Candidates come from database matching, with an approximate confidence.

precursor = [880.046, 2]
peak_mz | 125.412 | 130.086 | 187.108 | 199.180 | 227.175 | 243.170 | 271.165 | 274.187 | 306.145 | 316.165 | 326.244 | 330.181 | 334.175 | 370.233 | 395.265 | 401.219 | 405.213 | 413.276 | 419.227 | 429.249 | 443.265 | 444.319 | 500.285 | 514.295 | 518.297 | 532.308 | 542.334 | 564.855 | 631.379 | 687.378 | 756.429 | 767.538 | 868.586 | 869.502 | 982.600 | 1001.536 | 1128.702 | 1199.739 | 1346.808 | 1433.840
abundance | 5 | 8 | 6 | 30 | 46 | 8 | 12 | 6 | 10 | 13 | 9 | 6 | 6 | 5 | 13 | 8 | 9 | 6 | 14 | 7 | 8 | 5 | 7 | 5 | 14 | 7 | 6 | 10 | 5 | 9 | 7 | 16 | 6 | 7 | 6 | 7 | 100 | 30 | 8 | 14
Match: LLVSFAPYTPLLALLK
Estimated probability: 0.98
Runners-up: none close
Modified residues: none | Formula: C88H143N17O20 | Calculated monoisotopic mass: 1758.0695 Da | Intensity explained: 72% | Bond coverage: 8 of 15 | Specificity: one end was not made by the enzyme
Fragment ions: y10 (1128.702), b2 (227.175), a2 (199.180), y11 (1199.739), y7 (767.538), y13 (1433.840), internal FAP (316.165), b4-H2O (395.265), internal SFA (306.145), y10²⁺ (564.855), internal VSFA (405.213), b3 (326.244), y2-NH3 (243.170), y12 (1346.808), y1-NH3 (130.086), y8 (868.586), internal VS (187.108), internal VSF (334.175), b5-H2O (542.334), b4 (413.276), b6 (631.379), y4 (444.319)

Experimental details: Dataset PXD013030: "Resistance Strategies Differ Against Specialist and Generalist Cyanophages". The sample: organism: Synechococcus; treatment: cyanophage infection. The peptides result from digestion with trypsin. The measurements used Q Exactive as the mass spectrometer and HCD for fragmentation.